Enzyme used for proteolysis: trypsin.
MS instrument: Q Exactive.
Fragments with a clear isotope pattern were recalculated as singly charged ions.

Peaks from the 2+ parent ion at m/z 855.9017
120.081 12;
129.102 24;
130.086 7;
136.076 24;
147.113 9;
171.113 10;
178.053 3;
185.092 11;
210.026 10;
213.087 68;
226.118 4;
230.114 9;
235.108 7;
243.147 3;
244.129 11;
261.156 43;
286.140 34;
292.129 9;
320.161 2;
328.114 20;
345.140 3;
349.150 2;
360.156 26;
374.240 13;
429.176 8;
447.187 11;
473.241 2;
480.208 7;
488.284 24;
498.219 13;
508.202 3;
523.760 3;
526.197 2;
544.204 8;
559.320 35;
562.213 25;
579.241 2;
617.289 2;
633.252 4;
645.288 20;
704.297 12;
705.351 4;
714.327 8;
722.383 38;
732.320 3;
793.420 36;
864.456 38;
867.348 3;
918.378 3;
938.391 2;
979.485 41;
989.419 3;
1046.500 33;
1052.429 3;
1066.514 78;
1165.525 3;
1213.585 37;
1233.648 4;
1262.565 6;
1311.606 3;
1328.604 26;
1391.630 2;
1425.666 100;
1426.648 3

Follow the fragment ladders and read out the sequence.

The neutral mass of the precursor (m/z 855.9017, 2+) is 1709.789 Da.

y-ion ladder, read starting at the C-terminus, from H2O plus a proton (19.018):
y1 147.113: +128.095 = K
y2 261.156: +114.043 = N
y3 374.240: +113.084 = L/I
y4 488.284: +114.044 = N
y5 559.320: +71.036 = A
y6 722.383: +163.063 = Y
y7 793.420: +71.037 = A
y8 864.456: +71.036 = A
y9 979.485: +115.029 = D
y10 1066.514: +87.029 = S
y11 1213.585: +147.071 = F
y12 1328.604: +115.019 = D
y13 1425.666: +97.062 = P
Final y -> MH+: 285.13 = a gap consistent with E + R, or V + W

From the N-terminus, the b series, with one proton (1.007) as its origin:
b2 171.113: +170.106 = a gap consistent with A + V, or G + L/I
b3 286.140: +115.027 = D
b5 498.219: +212.079 = a gap consistent with D + P
b6 645.288: +147.069 = F
b7 732.320: +87.032 = S
b9 918.378: +186.058 = a gap consistent with A + D, or E + G
b10 989.419: +71.041 = A

So far the sequence reads {170.106}DPDFSDAAYANLNK, with masses in place of the unread parts. L = Leu or Ile.

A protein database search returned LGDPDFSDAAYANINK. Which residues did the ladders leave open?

LG accounts for the 170.106 gap (calc. 170.106).
Calculated mass 1709.790 Da; observed 1709.789 Da.

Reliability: 99%
Assigned peaks:
- y1, 147.113
- y2, 261.156
- y3, 374.240
- y4, 488.284
- y5, 559.320
- y6, 722.383
- y7, 793.420
- y8, 864.456
- y9, 979.485
- y10, 1066.514
- y11, 1213.585
- y12, 1328.604
- y13, 1425.666
- b2, 171.113
- b3, 286.140
- b5, 498.219
- b6, 645.288
- b7, 732.320
- b9, 918.378
- b10, 989.419
- y1-18, 129.102
- y1-17, 130.086
- y2-18, 243.147
- y2-17, 244.129
- y6-17, 705.351
- b5-18, 480.208
- a6, 617.289
- internal DP-28, 185.092
- internal DP, 213.087
- internal FS, 235.108
- internal DPD, 328.114
- internal SDAA, 345.140
- internal YAN, 349.150
- internal PDF, 360.156
- internal PDFS, 447.187
- internal PDFSD, 562.213
- internal PDFSDA, 633.252
- imm. F, 120.081
- imm. Y, 136.076